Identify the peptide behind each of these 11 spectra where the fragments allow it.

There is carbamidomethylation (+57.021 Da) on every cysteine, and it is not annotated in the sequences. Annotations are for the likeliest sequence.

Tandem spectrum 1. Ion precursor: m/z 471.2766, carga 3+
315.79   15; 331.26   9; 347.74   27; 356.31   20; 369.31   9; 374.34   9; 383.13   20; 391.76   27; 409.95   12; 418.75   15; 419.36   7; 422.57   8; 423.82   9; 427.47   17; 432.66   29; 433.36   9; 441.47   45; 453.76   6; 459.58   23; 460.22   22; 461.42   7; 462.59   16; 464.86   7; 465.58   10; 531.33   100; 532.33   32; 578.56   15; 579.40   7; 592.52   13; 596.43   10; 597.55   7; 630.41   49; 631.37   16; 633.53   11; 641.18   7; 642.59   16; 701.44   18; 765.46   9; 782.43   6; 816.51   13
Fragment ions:
m/z 331.26: y3 +LAK
m/z 460.22: y4 +E
m/z 531.33: y5 +A
m/z 630.41: y6 +V
m/z 315.79: y6²⁺
m/z 701.44: y7 +A
m/z 816.51: y8 +D
m/z 578.56: y11²⁺ +PLE
m/z 642.59: y12²⁺ +K
m/z 596.43: b5
m/z 356.31: b6²⁺ +D
m/z 782.43: b7 +A
m/z 391.76: b7²⁺
m/z 441.47: b8²⁺ +V
m/z 633.53: b12²⁺ or y12-H2O²⁺
m/z 465.58: precursor-H2O³⁺
m/z 461.42: y4+i
m/z 532.33: y5+i
m/z 631.37: y6+i
Sequences that fit:
  KKPLEDAVAELAK, probability 0.99
Matched intensity: 63%
Backbone bonds with an ion: 8 of 12
Measured neutral mass: 1410.808 Da
Stretches of unproven order: P3-E5, L11-K13

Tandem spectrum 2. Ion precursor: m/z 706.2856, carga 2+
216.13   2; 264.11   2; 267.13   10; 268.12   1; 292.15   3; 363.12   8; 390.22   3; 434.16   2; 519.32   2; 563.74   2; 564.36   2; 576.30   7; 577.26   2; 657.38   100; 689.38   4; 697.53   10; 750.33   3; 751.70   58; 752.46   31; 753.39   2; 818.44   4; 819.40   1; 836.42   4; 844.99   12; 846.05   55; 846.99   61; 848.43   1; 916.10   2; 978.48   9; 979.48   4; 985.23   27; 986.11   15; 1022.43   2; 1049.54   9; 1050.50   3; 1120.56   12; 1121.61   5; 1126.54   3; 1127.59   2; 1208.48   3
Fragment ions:
m/z 390.22: y4
m/z 519.32: y5 +E
m/z 689.38: y7 +LG
m/z 978.48: y9 +CE
m/z 1049.54: y10 +A
m/z 1120.56: y11 +A
m/z 292.15: b2 +CM
m/z 363.12: b3 +A
m/z 434.16: b4 +A
m/z 836.42: b7 +CEL
m/z 1022.43: b9 +GE
m/z 1208.48: b11 +GE
m/z 264.11: a2
m/z 697.53: precursor-H2O²⁺
m/z 979.48: y9+i
m/z 1050.50: y10+i
m/z 1121.61: y11+i
Sequences that fit:
  CMAACELGEGEGK, probability 0.90
Matched intensity: 17%
Backbone bonds with an ion: 8 of 12
Measured neutral mass: 1410.557 Da
Stretches of unproven order: C1-M2, C5-E6, G10-E11, G12-K13

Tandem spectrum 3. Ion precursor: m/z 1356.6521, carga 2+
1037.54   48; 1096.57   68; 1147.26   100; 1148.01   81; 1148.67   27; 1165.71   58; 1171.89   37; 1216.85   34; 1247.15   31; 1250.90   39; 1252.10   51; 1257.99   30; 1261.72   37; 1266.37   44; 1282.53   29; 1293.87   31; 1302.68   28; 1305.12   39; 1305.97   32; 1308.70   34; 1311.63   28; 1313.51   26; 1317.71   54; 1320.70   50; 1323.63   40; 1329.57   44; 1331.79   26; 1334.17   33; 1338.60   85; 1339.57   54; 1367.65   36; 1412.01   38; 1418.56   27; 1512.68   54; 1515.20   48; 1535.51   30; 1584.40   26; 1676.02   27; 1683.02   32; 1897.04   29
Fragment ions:
m/z 1037.54: y9
m/z 1165.71: y11 +GA
m/z 1266.37: y12 +T
m/z 1367.65: y13 +T
m/z 1897.04: y18
m/z 1676.02: b16
m/z 1148.67: y11-NH3
Sequences that fit:
  IAEELIFGEDDITTGASGDFQQVTR, probability 0.60
  none of these, probability 0.40
Measured neutral mass: 2711.290 Da

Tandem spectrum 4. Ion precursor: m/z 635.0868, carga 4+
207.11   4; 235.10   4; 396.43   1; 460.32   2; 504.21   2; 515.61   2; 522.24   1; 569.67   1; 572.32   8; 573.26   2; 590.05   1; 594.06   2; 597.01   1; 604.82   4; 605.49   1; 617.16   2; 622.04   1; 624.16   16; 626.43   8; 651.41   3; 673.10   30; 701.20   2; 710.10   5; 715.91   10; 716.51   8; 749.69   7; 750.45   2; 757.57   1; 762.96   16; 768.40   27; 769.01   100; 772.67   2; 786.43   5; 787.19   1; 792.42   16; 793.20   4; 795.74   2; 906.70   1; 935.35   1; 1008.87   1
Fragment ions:
m/z 594.06: y10²⁺
m/z 604.82: y16³⁺
m/z 624.16: y17³⁺ +G
m/z 673.10: y18³⁺ +F
m/z 715.91: y19³⁺ +E
m/z 749.69: y20³⁺ +T
m/z 768.40: y21³⁺ +G
m/z 792.42: y22³⁺ +A
m/z 235.10: b2 +YA
m/z 207.11: a2
Sequences that fit:
  YAGTEFGPSNLVDKEKLDIVVSR, probability 0.99
Matched intensity: 39%
Backbone bonds with an ion: 8 of 22
Measured neutral mass: 2536.318 Da
Stretches of unproven order: P8-D13, K14-R23

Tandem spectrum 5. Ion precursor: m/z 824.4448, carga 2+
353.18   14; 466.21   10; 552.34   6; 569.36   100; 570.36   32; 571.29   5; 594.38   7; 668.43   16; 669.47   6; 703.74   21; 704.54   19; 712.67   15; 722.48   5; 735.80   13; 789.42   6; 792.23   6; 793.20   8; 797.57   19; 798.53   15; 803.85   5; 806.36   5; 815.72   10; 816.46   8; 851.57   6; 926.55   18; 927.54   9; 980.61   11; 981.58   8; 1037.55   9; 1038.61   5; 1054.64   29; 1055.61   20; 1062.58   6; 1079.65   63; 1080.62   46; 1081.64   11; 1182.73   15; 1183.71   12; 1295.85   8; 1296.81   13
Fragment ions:
m/z 569.36: y5
m/z 668.43: y6 +V
m/z 797.57: y7 +E
m/z 926.55: y8 +E
m/z 1054.64: y9 +Q
m/z 1182.73: y10 +K
m/z 1295.85: y11 +L
m/z 712.67: y12²⁺ +Q
m/z 353.18: b3 +SHQ
m/z 466.21: b4 +L
m/z 594.38: b5 +K
m/z 722.48: b6 +Q
m/z 851.57: b7 +E
m/z 980.61: b8 +E
m/z 1079.65: b9 +V
m/z 552.34: y5-NH3
m/z 1037.55: y9-NH3
m/z 1062.58: b9-NH3
m/z 815.72: precursor-H2O²⁺
m/z 570.36: y5+i
m/z 669.47: y6+i
m/z 927.54: y8+i
m/z 981.58: b8+i
m/z 1038.61: y9-NH3+i
m/z 1055.61: y9+i
m/z 1080.62: b9+i
m/z 1183.71: y10+i
Sequences that fit:
  SHQLKQEEVPPTVR, probability 0.99
Matched intensity: 79%
Backbone bonds with an ion: 8 of 13
Measured neutral mass: 1646.875 Da
Stretches of unproven order: S1-H2, P10-R14

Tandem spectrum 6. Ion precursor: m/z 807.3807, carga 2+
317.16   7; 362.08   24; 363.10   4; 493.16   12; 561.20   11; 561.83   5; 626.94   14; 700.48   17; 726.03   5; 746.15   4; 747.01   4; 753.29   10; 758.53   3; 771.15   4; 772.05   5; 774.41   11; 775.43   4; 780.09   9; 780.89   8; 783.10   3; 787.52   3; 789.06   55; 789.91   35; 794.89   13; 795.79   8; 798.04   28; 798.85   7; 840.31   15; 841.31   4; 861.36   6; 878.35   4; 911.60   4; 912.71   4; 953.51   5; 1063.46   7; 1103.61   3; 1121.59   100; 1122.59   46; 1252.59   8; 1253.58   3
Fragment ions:
m/z 753.29: y7
m/z 840.31: y8 +S
m/z 953.51: y9 +L
m/z 1121.59: y11 +PA
m/z 561.20: y11²⁺
m/z 1252.59: y12 +M
m/z 626.94: y12²⁺
m/z 700.48: y13²⁺ +F
m/z 362.08: b3 +DVF
m/z 493.16: b4 +M
m/z 774.41: b7 +PAL
m/z 861.36: b8 +S
m/z 1103.61: y11-H2O
m/z 798.04: precursor-H2O²⁺
m/z 363.10: b3+i
m/z 775.43: b7+i
m/z 841.31: y8+i
m/z 1122.59: y11+i
Sequences that fit:
  DVFMPALSSTMTEGK, probability 0.90
Matched intensity: 62%
Backbone bonds with an ion: 6 of 14
Measured neutral mass: 1612.747 Da
Stretches of unproven order: D1-V2, P5-A6, S9-K15

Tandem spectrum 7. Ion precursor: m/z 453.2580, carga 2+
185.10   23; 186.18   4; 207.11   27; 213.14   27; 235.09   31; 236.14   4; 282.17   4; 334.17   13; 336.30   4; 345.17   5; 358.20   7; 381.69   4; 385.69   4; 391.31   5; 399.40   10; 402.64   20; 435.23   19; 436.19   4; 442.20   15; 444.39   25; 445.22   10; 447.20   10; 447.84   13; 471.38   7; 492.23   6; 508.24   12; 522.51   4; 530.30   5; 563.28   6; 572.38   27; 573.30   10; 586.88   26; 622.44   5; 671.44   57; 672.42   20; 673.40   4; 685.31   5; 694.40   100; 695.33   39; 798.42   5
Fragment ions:
m/z 358.20: y3 +NPK
m/z 471.38: y4 +L
m/z 572.38: y5 +T
m/z 671.44: y6 +V
m/z 336.30: y6²⁺
m/z 235.09: b2 +SF
m/z 334.17: b3 +V
m/z 435.23: b4 +T
m/z 530.30: b5-H2O
m/z 207.11: a2
m/z 444.39: precursor-H2O²⁺
m/z 436.19: b4+i
m/z 573.30: y5+i
m/z 672.42: y6+i
Sequences that fit:
  SFVTLNPK, probability 0.99
Matched intensity: 41%
Backbone bonds with an ion: 4 of 7
Measured neutral mass: 904.501 Da
Stretches of unproven order: S1-F2, N6-K8

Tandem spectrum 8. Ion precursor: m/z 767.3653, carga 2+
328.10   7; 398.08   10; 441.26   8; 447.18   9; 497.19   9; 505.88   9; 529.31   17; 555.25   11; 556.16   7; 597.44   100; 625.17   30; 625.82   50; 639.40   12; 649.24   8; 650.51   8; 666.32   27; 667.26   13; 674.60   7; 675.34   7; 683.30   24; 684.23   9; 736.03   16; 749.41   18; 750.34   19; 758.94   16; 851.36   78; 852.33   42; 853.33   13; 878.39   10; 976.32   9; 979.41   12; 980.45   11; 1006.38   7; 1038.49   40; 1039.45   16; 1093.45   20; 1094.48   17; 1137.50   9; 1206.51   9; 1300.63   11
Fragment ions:
m/z 447.18: y4
m/z 851.36: y7 +PCF
m/z 979.41: y8 +Q
m/z 1093.45: y9 +N
m/z 1206.51: y10 +L
m/z 639.40: y11²⁺ +A
m/z 328.10: b4
m/z 441.26: b5 +L
m/z 555.25: b6 +N
m/z 683.30: b7 +Q
m/z 666.32: b7-NH3
m/z 667.26: b7-NH3+i
m/z 684.23: b7+i
m/z 852.33: y7+i
m/z 1094.48: y9+i
Sequences that fit:
  NAAALNQPCFGQSR, probability 0.99
Matched intensity: 40%
Backbone bonds with an ion: 6 of 13
Measured neutral mass: 1532.716 Da
Stretches of unproven order: N1-A3, P8-F10, G11-R14

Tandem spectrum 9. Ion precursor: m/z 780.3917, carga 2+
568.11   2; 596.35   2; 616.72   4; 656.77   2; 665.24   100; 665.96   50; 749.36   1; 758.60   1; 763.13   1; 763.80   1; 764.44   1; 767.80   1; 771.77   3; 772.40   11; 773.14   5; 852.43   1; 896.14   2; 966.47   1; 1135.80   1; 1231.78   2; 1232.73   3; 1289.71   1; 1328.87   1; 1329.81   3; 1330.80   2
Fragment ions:
m/z 616.72: y12²⁺
m/z 665.24: y13²⁺ +P
Sequences that fit:
  CAPPPANTLSAHAPR, probability 0.90
Matched intensity: 51%
Backbone bonds with an ion: 2 of 14
Measured neutral mass: 1558.769 Da
Stretches of unproven order: C1-A2, P4-R15

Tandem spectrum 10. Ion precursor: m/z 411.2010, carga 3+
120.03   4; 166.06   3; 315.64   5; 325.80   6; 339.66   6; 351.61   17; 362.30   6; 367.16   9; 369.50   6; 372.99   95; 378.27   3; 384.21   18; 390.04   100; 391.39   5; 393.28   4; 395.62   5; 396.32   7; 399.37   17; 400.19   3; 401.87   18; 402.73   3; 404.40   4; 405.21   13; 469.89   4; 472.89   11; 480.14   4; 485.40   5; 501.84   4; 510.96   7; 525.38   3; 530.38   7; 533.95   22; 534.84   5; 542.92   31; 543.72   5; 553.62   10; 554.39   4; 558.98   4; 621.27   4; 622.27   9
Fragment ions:
m/z 166.06: y1 +F
m/z 472.89: y7²⁺
m/z 530.38: y8²⁺ +D
m/z 558.98: y9²⁺ +G
m/z 372.99: y9³⁺
m/z 339.66: b6²⁺
m/z 396.32: b7²⁺ +L
m/z 469.89: b8²⁺ +M[Oxidation]
m/z 533.95: b9²⁺ +K
m/z 405.21: precursor-H2O³⁺
m/z 120.03: imm F
Sequences that fit:
  DGDRPHLM[Oxidation]KF, probability 0.90
Matched intensity: 35%
Backbone bonds with an ion: 7 of 9
Measured neutral mass: 1230.581 Da
Stretches of unproven order: R4-H6

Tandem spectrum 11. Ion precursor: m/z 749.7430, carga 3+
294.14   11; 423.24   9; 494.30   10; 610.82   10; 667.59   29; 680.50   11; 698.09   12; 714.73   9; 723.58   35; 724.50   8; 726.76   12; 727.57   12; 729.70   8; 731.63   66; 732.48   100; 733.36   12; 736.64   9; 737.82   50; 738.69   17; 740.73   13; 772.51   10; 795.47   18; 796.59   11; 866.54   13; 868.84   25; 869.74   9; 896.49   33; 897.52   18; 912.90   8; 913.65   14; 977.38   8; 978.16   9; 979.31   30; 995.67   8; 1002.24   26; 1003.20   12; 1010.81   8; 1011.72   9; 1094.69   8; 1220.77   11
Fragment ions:
m/z 294.14: y2 +FK
m/z 423.24: y3 +E
m/z 494.30: y4 +A
m/z 680.50: y6 +SV
m/z 795.47: y7 +D
m/z 896.49: y8 +T
m/z 740.73: y14²⁺
m/z 866.54: b8
m/z 995.67: b9 +E
m/z 1094.69: b10 +V
m/z 912.90: b18²⁺
m/z 977.38: b19²⁺ +E
m/z 1002.24: y19-H2O²⁺
m/z 1220.77: b12-H2O
m/z 667.59: b13-H2O²⁺
m/z 796.59: y7+i
m/z 897.52: y8+i
Sequences that fit:
  LIGQLLEVEVGSLTDSVAEFK, probability 0.99
Matched intensity: 34%
Backbone bonds with an ion: 10 of 20
Measured neutral mass: 2246.207 Da
Stretches of unproven order: L1-E7, G11-L13, S16-V17, F20-K21

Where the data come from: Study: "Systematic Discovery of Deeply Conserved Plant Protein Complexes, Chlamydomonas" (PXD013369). The specimen is from Chlamydomonas reinhardtii. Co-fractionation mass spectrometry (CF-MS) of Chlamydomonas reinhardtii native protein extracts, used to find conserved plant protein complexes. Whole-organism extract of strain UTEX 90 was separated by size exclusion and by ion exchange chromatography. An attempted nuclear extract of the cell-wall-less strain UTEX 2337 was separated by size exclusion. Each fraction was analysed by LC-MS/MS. Native lysis (liquid N2 grinding, freeze-thaw, NP40 buffer, sonication) or CelLytic PN nuclear extraction; SEC (BioSep-SEC-s4000) or mixed-bed ion exchange (PolyWAX-PolyWAX-PolyCAT); trypsin digestion (SP3 or in solution); C18 desalting; 75 min topspeed CID LC-MS/MS on Orbitrap Fusion or Fusion Lumos. Protein digestion was performed with trypsin. Fragment m/z values are accurate only to about 0.5.